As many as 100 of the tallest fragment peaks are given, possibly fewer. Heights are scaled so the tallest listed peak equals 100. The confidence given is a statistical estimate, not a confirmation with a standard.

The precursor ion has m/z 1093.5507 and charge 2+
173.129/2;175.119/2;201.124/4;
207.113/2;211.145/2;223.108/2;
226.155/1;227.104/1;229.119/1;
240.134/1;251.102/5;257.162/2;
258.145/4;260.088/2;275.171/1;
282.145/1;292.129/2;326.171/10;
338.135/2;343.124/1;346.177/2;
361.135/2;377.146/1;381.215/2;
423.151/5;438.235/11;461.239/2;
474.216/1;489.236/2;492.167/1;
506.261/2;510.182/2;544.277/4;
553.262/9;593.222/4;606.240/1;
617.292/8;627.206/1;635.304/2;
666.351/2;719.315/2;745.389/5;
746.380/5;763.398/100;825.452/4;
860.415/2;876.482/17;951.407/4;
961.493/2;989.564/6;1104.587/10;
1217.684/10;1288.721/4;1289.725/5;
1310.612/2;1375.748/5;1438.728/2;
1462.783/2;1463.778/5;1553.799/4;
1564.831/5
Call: ISYSGDTSSAIDVIPLEYQK - 75%; else ISYSGDTSSAIDIVPLEYQK - 15%
Neutral mass: 2185.087 Da
Ion assignments, assuming the first:
  275.171 y2 +QK
  438.235 y3 +Y
  989.564 y8
  1104.587 y9 +D
  1217.684 y10 +I
  1288.721 y11 +A
  1375.748 y12 +S
  1462.783 y13 +S
  201.124 b2 +IS
  257.162 y2-H2O
  258.145 y2-NH3
  346.177 b3-H2O
  951.407 b10-H2O
  173.129 a2
  260.088 SGD internal
  338.135 SYS internal
  361.135 SGDT internal
  423.151 YSGD internal
  1289.725 y11 isotope

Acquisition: Proteins were digested with trypsin. Instrument = Q Exactive HF; fragmentation = HCD.